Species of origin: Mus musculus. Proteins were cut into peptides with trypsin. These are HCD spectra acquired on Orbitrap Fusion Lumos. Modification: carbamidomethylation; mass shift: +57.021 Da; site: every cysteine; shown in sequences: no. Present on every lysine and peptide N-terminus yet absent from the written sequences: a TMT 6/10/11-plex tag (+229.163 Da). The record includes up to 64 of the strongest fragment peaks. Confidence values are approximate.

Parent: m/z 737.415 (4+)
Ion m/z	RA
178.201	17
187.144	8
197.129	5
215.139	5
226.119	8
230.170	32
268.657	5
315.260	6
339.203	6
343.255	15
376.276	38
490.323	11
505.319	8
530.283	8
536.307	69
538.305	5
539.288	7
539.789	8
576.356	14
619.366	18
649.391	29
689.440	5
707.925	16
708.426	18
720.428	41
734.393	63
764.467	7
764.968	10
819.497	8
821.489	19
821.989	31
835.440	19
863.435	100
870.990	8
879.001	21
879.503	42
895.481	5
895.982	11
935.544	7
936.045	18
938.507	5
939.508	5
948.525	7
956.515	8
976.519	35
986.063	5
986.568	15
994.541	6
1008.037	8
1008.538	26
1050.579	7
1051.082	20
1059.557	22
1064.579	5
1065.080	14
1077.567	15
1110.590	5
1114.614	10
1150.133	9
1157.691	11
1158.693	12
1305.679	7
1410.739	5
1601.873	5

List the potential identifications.
LFEDELTLDNLTRPQLVALCK
Match probability: 99%

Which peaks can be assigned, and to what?
863.435  b5
536.307  y2
734.393  b4
879.503  y13++ iso1
720.428  y4
376.276  y1
976.519  b6
230.170  tag ion
821.989  y12++ iso1
649.391  y3
1059.557  b7-H2O
879.001  y13++
821.489  y12++
835.440  a5
708.426  y10++ iso1
619.366  b3
707.925  y10++
343.255  b1
1077.567  b7
1158.693  y8 iso1
490.323  b2
1157.691  y8
764.968  y11++ iso1
1008.037  b15++
226.119  internal PQ
819.497  y5
187.144  internal LT-CO
764.467  y11++
1305.679  b9
935.544  y14++
948.525  a6
339.203  internal PQL
315.260  a1
215.139  internal LT
268.657  y2++
895.481  b13++
986.063  y15++
1064.579  b16++
197.129  internal LT-H2O